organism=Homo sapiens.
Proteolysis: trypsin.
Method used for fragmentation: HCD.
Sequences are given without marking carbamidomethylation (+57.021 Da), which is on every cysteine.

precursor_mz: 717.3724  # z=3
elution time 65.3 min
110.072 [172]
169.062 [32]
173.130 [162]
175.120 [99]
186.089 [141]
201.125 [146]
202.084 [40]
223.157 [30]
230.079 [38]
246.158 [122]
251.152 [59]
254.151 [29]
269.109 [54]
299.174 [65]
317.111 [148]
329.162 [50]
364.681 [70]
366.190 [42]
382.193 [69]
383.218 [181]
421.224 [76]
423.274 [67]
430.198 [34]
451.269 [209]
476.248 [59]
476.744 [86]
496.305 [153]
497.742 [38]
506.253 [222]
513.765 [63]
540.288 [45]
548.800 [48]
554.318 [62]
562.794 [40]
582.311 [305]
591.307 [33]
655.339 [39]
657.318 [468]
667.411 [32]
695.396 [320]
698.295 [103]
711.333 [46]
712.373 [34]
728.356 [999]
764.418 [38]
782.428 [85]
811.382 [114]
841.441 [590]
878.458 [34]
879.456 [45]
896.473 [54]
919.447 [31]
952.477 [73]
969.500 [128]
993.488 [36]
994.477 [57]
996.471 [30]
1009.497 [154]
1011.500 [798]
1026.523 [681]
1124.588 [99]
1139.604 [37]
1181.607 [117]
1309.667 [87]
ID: SLLHMISNDIGQLACLHAR(cit)
Certainty: firm, 98%
Elemental formula: C91H152N28O28S2 | Theoretical neutral mass: 2149.0772 Da | Mass error: +8.4 ppm | Cleavages seen: 13 of 18 | From protein: 4'-phosphopantetheine phosphatase (PANK4, Q9NVE7) | Measured neutral mass: 2149.095 Da
Peak annotations: 110.072 Imm-H; 173.130 a2; 186.089 int. GQ; 201.125 b2; 202.084 int. SN; 223.157 int. LH-CO; 230.079 int. ND; 251.152 int. LH; 269.109 int. HM; 299.174 int. IGQ; 317.111 int. SND; 329.162 y5²⁺; 364.681 y6²⁺; 366.190 y3-H2O; 382.193 int. LHM; 421.224 y7²⁺; 423.274 a4; 430.198 int. ISND; 451.269 b4; 476.744 y8-NH3²⁺; 497.742 b9-NH3²⁺; 506.253 b9²⁺; 513.765 y9²⁺; 554.318 a5; 562.794 b10²⁺; 582.311 b5; 591.307 b11²⁺; 655.339 b12²⁺; 657.318 y5; 695.396 b6; 711.333 y6-NH3; 728.356 y6; 764.418 b7-H2O; 782.428 b7; 841.441 y7; 878.458 b8-H2O; 896.473 b8; 952.477 b17²⁺; 969.500 y8; 993.488 b9-H2O; 994.477 b9-NH3; 1009.497 y9-NH3; 1011.500 b9; 1026.523 y9; 1124.588 b10; 1139.604 y10; 1181.607 b11; 1309.667 b12